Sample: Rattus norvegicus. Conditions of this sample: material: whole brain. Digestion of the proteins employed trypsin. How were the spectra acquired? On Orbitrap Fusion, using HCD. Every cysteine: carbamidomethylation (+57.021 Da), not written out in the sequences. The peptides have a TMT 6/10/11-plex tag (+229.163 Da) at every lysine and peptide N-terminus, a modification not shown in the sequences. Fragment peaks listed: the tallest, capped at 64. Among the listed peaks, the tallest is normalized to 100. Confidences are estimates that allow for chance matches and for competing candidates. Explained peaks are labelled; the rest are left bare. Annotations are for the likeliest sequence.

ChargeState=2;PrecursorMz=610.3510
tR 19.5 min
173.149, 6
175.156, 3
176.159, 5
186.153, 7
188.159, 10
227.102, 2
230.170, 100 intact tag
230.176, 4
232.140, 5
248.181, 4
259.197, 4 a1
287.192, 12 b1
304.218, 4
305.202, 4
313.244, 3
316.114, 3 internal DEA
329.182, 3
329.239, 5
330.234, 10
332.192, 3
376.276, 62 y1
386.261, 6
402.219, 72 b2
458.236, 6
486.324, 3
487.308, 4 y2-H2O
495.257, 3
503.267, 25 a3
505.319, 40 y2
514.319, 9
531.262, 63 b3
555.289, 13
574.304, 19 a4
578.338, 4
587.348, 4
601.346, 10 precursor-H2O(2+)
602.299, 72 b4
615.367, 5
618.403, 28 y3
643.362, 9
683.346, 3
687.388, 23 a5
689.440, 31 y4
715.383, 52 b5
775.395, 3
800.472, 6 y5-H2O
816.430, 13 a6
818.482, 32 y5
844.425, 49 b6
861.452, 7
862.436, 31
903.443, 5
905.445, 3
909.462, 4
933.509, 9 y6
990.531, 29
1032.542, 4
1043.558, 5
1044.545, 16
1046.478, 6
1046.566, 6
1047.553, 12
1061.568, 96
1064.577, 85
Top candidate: GDEALEK, probability 0.50; else GDEAIEK, probability 0.50